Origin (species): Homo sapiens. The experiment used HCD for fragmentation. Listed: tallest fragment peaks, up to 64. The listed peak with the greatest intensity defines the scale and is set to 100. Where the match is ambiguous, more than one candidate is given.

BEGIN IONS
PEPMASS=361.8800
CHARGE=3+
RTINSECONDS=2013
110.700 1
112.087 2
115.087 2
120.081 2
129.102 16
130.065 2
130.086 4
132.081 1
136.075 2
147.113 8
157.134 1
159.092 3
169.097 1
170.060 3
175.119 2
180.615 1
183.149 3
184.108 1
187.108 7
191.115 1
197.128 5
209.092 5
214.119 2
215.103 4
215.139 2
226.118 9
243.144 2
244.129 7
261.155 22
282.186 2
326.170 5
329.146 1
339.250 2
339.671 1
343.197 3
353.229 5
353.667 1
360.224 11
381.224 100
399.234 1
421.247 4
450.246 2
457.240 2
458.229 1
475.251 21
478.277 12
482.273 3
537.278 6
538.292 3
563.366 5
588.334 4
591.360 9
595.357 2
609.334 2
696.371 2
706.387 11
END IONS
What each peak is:
- y1+, 147.113
- y2+, 261.155
- y3+, 360.224
- y3++, 180.615
- y4+, 475.251
- y5+, 588.334
- y6++, 343.197
- y7++, 421.247
- b3+, 399.234
- y1-H2O+, 129.102
- y1-NH3+, 130.086
- y2-H2O+, 243.144
- y2-NH3+, 244.129
- y4-H2O+, 457.240
- y4-NH3+, 458.229
- b3-H2O+, 381.224
- b3-H2O++, 191.115
- b4-H2O+, 478.277
- b5-H2O+, 591.360
- b6-H2O+, 706.387
- a2+, 215.139
- DV-CO internal, 187.108
- VN internal, 214.119
- DV internal, 215.103
- PLD internal, 326.170
- DVN internal, 329.146
- RPLD internal, 482.273
- Imm-R-NH3, 112.087
Candidate: ELRPLDVNK
ID confidence: 0.90
Elemental formula: C47H82N14O15; Intensity explained: 78%; From protein: Dynein axonemal intermediate chain 7 (DNAI7, Q6TDU7); Protein's organism: Homo sapiens; Observed mass: 1082.618 Da